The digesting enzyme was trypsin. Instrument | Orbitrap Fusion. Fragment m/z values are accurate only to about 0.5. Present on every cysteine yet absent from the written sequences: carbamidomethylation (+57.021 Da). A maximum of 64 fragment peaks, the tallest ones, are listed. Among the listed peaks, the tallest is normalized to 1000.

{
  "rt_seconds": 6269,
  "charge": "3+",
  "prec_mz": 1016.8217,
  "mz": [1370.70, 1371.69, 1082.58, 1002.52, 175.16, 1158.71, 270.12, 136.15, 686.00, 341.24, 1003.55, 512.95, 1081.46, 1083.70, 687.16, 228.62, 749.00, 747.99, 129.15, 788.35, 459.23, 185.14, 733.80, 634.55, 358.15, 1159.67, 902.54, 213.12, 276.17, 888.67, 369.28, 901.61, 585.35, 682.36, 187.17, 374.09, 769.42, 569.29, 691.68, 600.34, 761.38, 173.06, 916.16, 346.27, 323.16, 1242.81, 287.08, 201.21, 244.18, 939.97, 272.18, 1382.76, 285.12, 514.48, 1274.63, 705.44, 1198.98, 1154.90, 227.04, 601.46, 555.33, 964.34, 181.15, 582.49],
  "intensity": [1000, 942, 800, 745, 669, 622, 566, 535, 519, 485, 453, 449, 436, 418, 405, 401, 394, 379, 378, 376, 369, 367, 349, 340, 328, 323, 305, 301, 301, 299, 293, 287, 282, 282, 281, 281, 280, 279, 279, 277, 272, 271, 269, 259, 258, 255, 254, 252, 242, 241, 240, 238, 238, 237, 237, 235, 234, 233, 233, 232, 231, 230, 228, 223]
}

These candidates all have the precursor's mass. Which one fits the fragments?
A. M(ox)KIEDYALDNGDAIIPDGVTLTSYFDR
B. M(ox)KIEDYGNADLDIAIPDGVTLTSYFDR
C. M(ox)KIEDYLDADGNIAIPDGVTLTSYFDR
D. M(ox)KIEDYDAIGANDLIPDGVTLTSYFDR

Answer: C, M(ox)KIEDYLDADGNIAIPDGVTLTSYFDR.

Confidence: 0.99
Explained peaks: y12 = 1370.70 | y12 13C = 1371.69 | y8 = 1002.52 | y1 = 175.16 | y10 = 1158.71 | imm. Y = 136.15 | y12^2 = 686.00 | y8 13C = 1003.55 | b8^2 = 512.95 | b13^2 = 747.99 | y6 = 788.35 | b11^2 = 634.55 | y10 13C = 1159.67 | b2 = 276.17 | b16^2 = 888.67 | y7 = 901.61 | y4 = 600.34 | y2-H2O = 272.18